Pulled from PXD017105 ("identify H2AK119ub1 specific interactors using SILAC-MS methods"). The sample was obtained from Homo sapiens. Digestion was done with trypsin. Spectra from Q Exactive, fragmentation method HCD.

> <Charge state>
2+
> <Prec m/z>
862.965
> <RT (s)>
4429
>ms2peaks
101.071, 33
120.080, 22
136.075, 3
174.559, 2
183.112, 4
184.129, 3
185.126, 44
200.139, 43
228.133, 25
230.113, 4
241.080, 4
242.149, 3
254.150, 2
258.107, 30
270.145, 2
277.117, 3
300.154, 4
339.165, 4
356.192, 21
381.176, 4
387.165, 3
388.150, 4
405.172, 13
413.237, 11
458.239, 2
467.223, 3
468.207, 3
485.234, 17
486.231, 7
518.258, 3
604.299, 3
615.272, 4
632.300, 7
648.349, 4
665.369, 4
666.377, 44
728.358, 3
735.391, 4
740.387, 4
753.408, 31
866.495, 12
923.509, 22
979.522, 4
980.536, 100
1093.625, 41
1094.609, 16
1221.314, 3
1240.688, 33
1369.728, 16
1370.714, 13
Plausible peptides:
1) NLQEFLGGLSPGVLDR(+10): high
Molecular formula: C70[13C]6H123N17[15N]4O24; Share of listed intensity explained: 88%; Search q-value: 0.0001; Source protein: General transcription factor IIH subunit 4 (GTF2H4, Q92759); Protein positions: 18-33; Order not shown by the fragments: N1-L2, P11-V13
Fragment assignments:
y1: 185.13
y2: 300.15
y3: 413.24
y6: 666.38
y7: 753.41
y8: 866.50
y9: 923.51
y10: 980.54
y11: 1093.63
y12: 1240.69
y13: 1369.73
b2: 228.13
b3: 356.19
b4: 485.23
b5: 632.30
y14-18(2+): 740.39
b3-17: 339.17
b4-18: 467.22
b4-17: 468.21
b5-17: 615.27
b6-17: 728.36
a2: 200.14
QE-28 internal: 230.11
LQ internal: 242.15
PGV internal: 254.15
QE internal: 258.11
EF internal: 277.12
QEF-18 internal: 387.17
QEF internal: 405.17
LQEF internal: 518.26
Q immonium: 101.07
F immonium: 120.08